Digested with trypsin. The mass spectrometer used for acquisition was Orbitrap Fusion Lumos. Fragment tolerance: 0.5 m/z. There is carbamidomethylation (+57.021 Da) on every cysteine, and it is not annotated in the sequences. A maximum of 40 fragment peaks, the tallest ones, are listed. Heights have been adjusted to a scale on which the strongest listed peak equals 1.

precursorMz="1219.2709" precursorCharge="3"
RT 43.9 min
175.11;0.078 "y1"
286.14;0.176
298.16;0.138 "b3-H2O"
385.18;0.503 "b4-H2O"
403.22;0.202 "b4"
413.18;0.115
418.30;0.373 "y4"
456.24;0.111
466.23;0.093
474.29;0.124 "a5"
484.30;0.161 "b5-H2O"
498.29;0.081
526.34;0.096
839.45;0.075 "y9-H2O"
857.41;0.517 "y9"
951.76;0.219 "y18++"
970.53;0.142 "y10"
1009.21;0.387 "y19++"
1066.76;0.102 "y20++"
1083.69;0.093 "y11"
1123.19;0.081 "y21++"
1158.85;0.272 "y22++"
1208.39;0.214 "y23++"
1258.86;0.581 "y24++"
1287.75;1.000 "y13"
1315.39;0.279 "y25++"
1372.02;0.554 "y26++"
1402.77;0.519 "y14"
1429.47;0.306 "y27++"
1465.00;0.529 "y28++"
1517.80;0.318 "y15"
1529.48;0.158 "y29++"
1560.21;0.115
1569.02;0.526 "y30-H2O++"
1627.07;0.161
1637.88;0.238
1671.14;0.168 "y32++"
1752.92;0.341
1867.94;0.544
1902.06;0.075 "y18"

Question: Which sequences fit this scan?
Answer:
1. VSESVPEADLLTVAIDDRLDDDGFILPGLGDAGDR (confidence 99%)

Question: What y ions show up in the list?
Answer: y1, y4, y9, y10, y11, y13, y14, y15, y18, y19, y20, y21, y22, y23, y24, y25, y26, y27, y28, y29 and y32.

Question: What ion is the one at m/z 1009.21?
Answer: m/z 1009.21 is y19++: the last 19 residues (DRLDDDGFILPGLGDAGDR), charge 2+.